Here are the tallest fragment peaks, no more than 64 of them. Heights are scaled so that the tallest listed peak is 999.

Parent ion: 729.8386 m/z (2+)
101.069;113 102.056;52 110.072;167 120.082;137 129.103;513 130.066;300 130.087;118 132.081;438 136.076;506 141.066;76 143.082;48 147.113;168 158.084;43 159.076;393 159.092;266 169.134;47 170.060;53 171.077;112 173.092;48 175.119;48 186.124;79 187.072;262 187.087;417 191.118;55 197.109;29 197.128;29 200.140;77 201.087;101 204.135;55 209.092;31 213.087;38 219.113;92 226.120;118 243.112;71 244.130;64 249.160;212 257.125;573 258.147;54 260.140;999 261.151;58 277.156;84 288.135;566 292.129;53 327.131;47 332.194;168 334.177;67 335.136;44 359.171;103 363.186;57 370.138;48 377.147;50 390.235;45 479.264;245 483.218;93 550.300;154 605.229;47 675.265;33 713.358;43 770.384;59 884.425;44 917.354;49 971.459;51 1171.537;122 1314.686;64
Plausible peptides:
1. TWAESNGYAFANK: 0.99
Precursor error: +3.5 ppm | Backbone bonds with an ion: 10 of 12 | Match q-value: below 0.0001
Peaks accounted for:
260.140 → a2
288.135 → b2
129.103 → y1-H2O
136.076 → immonium Y
159.092 → immonium W
479.264 → y4
147.113 → y1
332.194 → y3
550.300 → y5
120.082 → immonium F
1171.537 → y11
130.087 → y1-NH3
359.171 → b3
201.087 → AE internal
219.113 → AF internal
244.130 → y2-NH3
770.384 → y7
191.118 → AF-CO internal
292.129 → GYA internal
102.056 → immonium E
971.459 → y9
173.092 → AE-CO internal
335.136 → NGY internal
884.425 → y8
713.358 → y6

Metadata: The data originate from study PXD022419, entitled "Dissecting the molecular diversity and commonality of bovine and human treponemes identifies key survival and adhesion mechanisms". Experimental condition: material: cell pellet. Digestion protease: trypsin. Instrument: Q Exactive.